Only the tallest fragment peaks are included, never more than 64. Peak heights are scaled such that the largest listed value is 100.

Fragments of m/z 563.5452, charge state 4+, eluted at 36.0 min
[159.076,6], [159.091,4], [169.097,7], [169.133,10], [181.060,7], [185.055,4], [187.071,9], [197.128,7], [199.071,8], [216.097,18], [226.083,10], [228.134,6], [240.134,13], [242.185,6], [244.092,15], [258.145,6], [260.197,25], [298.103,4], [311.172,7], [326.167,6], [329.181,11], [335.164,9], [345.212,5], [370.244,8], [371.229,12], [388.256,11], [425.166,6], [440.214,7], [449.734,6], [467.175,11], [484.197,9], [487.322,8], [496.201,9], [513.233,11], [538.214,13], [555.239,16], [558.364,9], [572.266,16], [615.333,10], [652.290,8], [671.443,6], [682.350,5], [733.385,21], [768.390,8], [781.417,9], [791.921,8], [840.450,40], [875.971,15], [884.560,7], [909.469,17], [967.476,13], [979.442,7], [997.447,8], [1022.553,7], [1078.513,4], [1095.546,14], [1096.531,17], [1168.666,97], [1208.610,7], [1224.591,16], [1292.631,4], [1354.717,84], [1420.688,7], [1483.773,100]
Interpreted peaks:
260.197	y2
388.256	y3
487.322	y4
558.364	y5
671.443	y6
1168.666	y10
1354.717	y12
1483.773	y13
791.921	y14^2
840.450	y15^2
875.971	y16^2
244.092	b2
572.266	b5
335.164	b6^2
768.390	b7
242.185	y2-18
370.244	y3-18
371.229	y3-17
733.385	y13-18^2
226.083	b2-18
484.197	b4-17
555.239	b5-17
652.290	b6-17
440.214	b8-18^2
216.097	a2
159.076	EG-28 internal
169.097	AP internal
169.133	PV-28 internal
187.071	EG internal
197.128	PV internal
228.134	VQ internal
240.134	EK-18 internal
258.145	EK internal
311.172	EKA-18 internal
329.181	EKA internal
682.350	PERDLA internal
Top candidate: NEEKAPVEGEPERDLAVQLK (very strong)
Modified residues: none | Calculated monoisotopic mass: 2250.1492 Da | Error: +1.1 ppm | Bonds covered: 12 of 19 | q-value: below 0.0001 | Taxon: Sordaria macrospora | Precursor neutral mass: 2250.152 Da | Residues the ladder does not order: N1-E2, E3-K4, G9-E10, P11-D14, L19-K20

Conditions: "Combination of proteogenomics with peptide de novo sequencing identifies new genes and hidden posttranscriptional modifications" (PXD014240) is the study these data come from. This sample is of Sordaria macrospora origin. Protein digestion was performed with trypsin.